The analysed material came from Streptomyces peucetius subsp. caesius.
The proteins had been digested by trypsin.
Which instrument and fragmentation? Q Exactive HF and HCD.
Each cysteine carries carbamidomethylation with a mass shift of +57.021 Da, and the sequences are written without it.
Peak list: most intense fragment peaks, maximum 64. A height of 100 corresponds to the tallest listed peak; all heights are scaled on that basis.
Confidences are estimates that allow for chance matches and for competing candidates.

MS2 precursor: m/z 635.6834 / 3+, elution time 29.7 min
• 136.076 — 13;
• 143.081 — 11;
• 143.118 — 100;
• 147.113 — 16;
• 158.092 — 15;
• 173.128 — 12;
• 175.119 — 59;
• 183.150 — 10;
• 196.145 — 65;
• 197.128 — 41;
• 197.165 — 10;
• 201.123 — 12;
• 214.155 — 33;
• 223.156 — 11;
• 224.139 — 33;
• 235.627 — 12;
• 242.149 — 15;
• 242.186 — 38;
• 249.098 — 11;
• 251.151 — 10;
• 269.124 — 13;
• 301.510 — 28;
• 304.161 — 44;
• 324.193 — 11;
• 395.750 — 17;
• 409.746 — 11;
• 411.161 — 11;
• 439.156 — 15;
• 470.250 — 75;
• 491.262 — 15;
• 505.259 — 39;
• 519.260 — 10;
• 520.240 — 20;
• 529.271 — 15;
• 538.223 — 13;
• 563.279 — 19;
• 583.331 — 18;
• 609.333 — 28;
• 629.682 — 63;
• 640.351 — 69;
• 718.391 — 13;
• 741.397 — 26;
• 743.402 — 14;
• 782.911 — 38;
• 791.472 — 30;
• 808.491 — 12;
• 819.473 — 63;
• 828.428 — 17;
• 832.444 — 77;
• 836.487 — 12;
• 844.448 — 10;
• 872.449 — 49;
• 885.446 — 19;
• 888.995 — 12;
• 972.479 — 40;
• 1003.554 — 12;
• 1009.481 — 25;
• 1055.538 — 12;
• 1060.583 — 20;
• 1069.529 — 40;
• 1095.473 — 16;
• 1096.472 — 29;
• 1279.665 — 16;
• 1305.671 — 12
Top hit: QLVERPLPSGSTGIGHTR
Probability: 99%
Modifications: none; Bond coverage: 13 of 17; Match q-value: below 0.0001; Observed mass: 1904.028 Da; Residues whose order the peaks leave open: E4-R5, P6-L7, G15-T17
Interpreted peaks:
y1: 175.119
y4: 470.250
y4^2: 235.627
y5: 583.331
y6: 640.351
y7: 741.397
y8: 828.428
y9: 885.446
y10: 972.479
y11: 1069.529
y13: 1279.665
y15^2: 782.911
y16^2: 832.444
y17^2: 888.995
b2: 242.149
b7: 836.487
b14^2: 718.391
y1-NH3: 158.092
b2-H2O: 224.139
b3-NH3: 324.193
b5-NH3: 609.333
b7-NH3: 819.473
b7-H2O^2: 409.746
b9-NH3: 1003.554
b10-NH3: 1060.583
b13-NH3: 1305.671
a2: 214.155
p-H2O^3: 629.682